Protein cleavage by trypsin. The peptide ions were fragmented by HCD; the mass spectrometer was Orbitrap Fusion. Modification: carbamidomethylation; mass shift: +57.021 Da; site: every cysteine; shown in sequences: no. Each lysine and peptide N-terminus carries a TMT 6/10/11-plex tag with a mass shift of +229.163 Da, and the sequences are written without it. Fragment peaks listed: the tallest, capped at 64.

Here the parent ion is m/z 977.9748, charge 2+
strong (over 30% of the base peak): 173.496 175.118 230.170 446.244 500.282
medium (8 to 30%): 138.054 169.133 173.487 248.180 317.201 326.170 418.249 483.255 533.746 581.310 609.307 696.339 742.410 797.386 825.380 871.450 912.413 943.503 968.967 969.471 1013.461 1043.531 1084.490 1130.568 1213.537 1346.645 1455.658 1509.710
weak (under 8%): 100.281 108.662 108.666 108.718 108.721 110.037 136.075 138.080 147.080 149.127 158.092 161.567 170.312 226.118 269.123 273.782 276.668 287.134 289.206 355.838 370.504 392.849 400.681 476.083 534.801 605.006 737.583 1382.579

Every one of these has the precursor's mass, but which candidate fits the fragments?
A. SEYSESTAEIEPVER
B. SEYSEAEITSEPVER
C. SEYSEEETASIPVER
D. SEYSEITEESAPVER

Candidate A: SEYSESTAEIEPVER.

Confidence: high
Annotated peaks: imm(Y) = 136.075, y1-17 = 158.092, y1 = 175.118, intact tag = 230.170, y2-17 = 287.134, a1 = 289.206, b1 = 317.201, internal-EPV = 326.170, a2 = 418.249, b2 = 446.244, y4-17 = 483.255, y4 = 500.282, a3 = 581.310, b3 = 609.307, b4 = 696.339, y6 = 742.410, a5 = 797.386, b5 = 825.380, y7 = 871.450, b6 = 912.413, precursor-18^2 = 968.967, precursor-17^2 = 969.471, b7 = 1013.461, y9 = 1043.531, b8 = 1084.490, y10 = 1130.568, b9 = 1213.537, y12 = 1346.645, b11 = 1455.658, y13 = 1509.710